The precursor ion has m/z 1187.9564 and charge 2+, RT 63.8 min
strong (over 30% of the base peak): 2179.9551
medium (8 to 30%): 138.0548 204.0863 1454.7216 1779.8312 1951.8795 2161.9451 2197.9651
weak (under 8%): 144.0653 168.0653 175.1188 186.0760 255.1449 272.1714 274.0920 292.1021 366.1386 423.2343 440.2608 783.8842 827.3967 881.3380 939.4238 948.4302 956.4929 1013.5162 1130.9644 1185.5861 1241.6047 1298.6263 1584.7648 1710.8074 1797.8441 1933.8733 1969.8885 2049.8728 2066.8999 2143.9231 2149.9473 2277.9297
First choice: (+42.01)-ADGDS(+79.97)GS(+79.97)ERGGGGGGPGSFQPAPR
Conf.: probable
Alternative assignments: none found
PTMs: acetylation on the N-terminus, phosphorylation on S5 and phosphorylation on S7; Chemical formula: C89H137N31O42P2; Calculated monoisotopic mass: 2373.9013 Da; Intensity explained: 11%; Bonds covered: 8 of 23; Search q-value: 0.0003
Labelled peaks:
175.1188,y1
272.1714,y2
440.2608,y4
956.4929,y9
1013.5162,y10
1241.6047,y14
1298.6263,y15
1454.7216,y16
255.1449,y2-NH3
423.2343,y4-NH3

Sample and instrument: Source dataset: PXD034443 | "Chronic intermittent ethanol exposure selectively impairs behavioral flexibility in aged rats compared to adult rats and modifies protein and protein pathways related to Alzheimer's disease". Species: Rattus norvegicus. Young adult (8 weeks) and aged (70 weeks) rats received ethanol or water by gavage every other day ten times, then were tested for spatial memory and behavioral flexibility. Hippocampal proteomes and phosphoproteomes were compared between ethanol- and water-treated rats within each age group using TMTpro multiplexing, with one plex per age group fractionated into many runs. Recorded for this sample: material: hippocampus; time: young adult (8 weeks old at start); extract: phosphopeptide enrichment; tmt mix: ethanol gavage and water gavage rats; fraction: 3. The digestion used trypsin. Run on Q Exactive HF.